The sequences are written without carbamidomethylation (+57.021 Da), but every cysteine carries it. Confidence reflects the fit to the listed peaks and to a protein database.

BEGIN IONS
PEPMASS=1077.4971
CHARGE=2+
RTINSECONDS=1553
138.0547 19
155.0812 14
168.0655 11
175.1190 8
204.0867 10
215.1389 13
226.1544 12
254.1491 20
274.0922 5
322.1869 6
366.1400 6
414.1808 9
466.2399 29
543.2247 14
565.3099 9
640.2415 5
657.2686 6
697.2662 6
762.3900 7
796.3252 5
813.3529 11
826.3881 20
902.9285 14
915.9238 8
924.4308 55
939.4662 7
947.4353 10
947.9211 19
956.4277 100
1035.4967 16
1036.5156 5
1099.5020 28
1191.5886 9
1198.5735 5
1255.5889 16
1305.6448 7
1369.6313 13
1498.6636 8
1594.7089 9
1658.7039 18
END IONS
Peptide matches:
* EIPGVCENGVCINM[Oxidation]VGSFR (99%)
Modifications: oxidation on M14
Bonds covered: 12 of 18
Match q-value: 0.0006
Source protein: Fibrillin-1 (FBN1, P35555)
Residues: 1772-1790
Measured neutral mass: 2152.980 Da
Residues the ladder does not order: E1-V5, N13-M14, G16-S17
Peak annotations: 155.0812 is int PG; 175.1190 is y1; 215.1389 is a2; 254.1491 is int PGV; 322.1869 is y2; 414.1808 is int PGVC; 466.2399 is y4; 543.2247 is int PGVCE; 565.3099 is y5; 657.2686 is int PGVCEN; 762.3900 is y7-CH4SO; 826.3881 is y7; 939.4662 is y8; 947.9211 is y17-NH3++; 1035.4967 is y9-CH4SO; 1099.5020 is y9; 1191.5886 is y11-CH4SO; 1198.5735 is y10; 1255.5889 is y11; 1369.6313 is y12; 1498.6636 is y13; 1594.7089 is y14-CH4SO; 1658.7039 is y14

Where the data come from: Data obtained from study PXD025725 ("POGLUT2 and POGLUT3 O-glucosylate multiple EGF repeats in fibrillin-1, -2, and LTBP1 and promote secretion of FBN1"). The sample was taken from Homo sapiens. Enzyme: trypsin. Instrument used: Q Exactive. Fragmentation used: HCD.